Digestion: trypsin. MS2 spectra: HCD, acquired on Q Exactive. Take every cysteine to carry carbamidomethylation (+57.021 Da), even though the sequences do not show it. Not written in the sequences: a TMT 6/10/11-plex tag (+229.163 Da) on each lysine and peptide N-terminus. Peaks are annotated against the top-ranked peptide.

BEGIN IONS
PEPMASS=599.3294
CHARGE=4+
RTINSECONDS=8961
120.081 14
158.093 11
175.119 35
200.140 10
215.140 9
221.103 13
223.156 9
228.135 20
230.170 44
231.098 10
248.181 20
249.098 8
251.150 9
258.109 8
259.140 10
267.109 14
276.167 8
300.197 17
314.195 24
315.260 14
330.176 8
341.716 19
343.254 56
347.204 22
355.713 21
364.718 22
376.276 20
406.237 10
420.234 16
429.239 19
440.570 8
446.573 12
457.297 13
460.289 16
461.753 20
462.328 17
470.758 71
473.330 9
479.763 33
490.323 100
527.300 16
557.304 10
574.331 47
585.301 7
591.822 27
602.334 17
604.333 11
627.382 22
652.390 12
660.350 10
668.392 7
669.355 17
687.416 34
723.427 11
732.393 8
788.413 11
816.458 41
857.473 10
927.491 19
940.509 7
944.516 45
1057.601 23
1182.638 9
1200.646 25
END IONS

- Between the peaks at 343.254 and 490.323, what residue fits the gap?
  Subtraction gives 147.069, which matches the residue mass of phenylalanine (F) (147.068).

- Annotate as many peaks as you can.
  y1 175.12
y2 276.17
y3 347.20
y4 460.29
y5 574.33
y6 687.42
y7 816.46
y8 944.52
y9 1057.60
b1 343.25
b2 490.32
b3 627.38
b3++ 314.20
b4++ 364.72
b5 857.47
b5++ 429.24
b6++ 479.76
b8 1200.65
b9++ 669.36
b9+++ 446.57
y1-NH3 158.09
y2-NH3 259.14
y3-NH3 330.18
y5-NH3 557.30
y8-NH3 927.49
b4-H2O++ 355.71
b5-H2O++ 420.23
b6-H2O 940.51
b6-H2O++ 470.76
b7-H2O++ 527.30
b8-H2O 1182.64
b8-H2O++ 591.82
b9-H2O++ 660.35
a1 315.26
a2 462.33
internal IN-CO 200.14
internal TL 215.14
internal HL-CO 223.16
internal IN 228.14
internal TE 231.10
internal EH-H2O 249.10
internal HL 251.15
internal QE 258.11
internal EH 267.11
Imm-F 120.08
tag ion 230.17

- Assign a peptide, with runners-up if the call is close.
    LFHTETLEHLQEINIATR (confidence 99%)

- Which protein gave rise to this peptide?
  Rho guanine nucleotide exchange factor 10-like protein (ARHGEF10L, Q9HCE6), residues 1038 to 1055.

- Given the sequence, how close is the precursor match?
  Calculated m/z: 599.3299; error: -0.9 ppm.

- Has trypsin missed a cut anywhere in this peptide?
  There are none.

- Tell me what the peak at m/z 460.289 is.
  That peak, m/z 460.289, is y4: the last 4 residues (IATR), charge 1+.